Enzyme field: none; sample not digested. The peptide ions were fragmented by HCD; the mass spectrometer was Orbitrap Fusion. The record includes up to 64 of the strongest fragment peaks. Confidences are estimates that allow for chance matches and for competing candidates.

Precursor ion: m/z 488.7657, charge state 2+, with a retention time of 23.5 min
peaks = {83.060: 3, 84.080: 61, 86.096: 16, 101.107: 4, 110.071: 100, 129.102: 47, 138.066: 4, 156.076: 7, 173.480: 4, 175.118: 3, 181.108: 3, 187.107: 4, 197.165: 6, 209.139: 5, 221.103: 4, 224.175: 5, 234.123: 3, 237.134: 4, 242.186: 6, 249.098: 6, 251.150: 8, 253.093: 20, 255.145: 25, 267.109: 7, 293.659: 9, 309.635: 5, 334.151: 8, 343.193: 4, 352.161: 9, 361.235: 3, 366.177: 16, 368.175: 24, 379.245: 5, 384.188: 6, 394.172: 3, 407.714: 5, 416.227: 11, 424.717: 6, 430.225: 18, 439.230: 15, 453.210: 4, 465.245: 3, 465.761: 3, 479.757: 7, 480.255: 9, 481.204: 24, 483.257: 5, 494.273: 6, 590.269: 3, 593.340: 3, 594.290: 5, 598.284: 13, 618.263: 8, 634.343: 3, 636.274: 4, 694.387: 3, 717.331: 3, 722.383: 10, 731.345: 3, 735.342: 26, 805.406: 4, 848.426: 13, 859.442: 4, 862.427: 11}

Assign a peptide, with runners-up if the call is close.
{"KLHDVEHV": "firm, 99%"}

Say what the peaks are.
{"84.080": "immonium K-NH3", "86.096": "immonium L/I", "101.107": "a1", "110.071": "immonium H", "224.175": "b2-H2O", "237.134": "y2-H2O", "242.186": "b2", "249.098": "int(EH-H2O)", "251.150": "int(LH)", "253.093": "int(HD)", "255.145": "y2", "267.109": "int(EH)", "352.161": "int(HDV)", "361.235": "b3-H2O", "366.177": "y3-H2O", "368.175": "y6++", "379.245": "b3", "384.188": "y3", "424.717": "y7++", "430.225": "b7++", "465.245": "y4-H2O", "479.757": "precursor-H2O++", "480.255": "precursor-NH3++", "481.204": "int(HDVE)", "483.257": "y4", "494.273": "b4", "593.340": "b5", "598.284": "y5", "694.387": "a6", "717.331": "y6-H2O", "722.383": "b6", "735.342": "y6", "848.426": "y7", "859.442": "b7"}

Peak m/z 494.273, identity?
Peak at m/z 494.273, assigned b4: the first 4 residues (KLHD), charge 1+.

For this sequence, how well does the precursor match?
The theoretical m/z is 488.7642, which gives an error of +3.1 ppm.

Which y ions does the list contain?
y2, y3, y4, y5, y6 and y7.

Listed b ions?
b2, b3, b4, b5, b6 and b7.